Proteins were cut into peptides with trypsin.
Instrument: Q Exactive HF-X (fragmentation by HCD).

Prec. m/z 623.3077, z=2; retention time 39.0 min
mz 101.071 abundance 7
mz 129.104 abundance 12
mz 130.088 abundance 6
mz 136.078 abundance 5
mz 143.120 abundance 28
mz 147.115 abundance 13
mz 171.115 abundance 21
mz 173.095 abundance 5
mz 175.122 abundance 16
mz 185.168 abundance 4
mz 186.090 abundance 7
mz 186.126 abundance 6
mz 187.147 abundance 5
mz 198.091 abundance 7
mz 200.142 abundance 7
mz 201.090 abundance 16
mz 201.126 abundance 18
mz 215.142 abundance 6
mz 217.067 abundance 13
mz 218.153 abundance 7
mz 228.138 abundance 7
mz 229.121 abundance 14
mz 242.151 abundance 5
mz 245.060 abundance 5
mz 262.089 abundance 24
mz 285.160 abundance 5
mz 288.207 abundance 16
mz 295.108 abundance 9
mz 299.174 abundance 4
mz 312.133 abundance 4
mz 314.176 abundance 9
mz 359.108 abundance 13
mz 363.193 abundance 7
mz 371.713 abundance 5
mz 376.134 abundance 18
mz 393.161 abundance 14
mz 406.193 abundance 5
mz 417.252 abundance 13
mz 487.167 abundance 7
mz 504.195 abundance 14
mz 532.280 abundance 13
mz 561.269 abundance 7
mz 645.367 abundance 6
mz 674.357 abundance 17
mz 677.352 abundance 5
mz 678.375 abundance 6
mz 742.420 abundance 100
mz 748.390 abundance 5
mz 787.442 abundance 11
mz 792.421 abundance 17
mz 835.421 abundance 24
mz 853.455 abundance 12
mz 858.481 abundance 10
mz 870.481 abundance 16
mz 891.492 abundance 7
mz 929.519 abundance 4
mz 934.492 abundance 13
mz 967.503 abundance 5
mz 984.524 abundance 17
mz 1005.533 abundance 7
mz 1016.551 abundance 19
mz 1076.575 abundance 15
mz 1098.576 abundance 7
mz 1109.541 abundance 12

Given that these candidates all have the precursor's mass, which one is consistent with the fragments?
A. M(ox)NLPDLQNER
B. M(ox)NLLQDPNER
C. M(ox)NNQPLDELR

Option C, M(ox)NNQPLDELR.

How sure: 99%
Interpreted peaks:
101.071  imm Q
175.122  y1
198.091  b2-CH4SO
201.126  int. LD-CO
229.121  int. LD
245.060  b2-NH3
262.089  b2
288.207  y2
312.133  b3-CH4SO
359.108  b3-NH3
371.713  y6²⁺
376.134  b3
417.252  y3
487.167  b4-NH3
504.195  b4
532.280  y4
645.367  y5
742.420  y6
853.455  y7-NH3
870.481  y7
967.503  y8-NH3
984.524  y8
1098.576  y9
Probable co-eluting peptide: AVANVNTTISEK, charge 2, m/z 623.84; its peaks: y1 147.115, b2 171.115, b3 242.151, y3 363.193, y6 678.375, y7 792.421, y8 891.492, y9 1005.533, y10 1076.575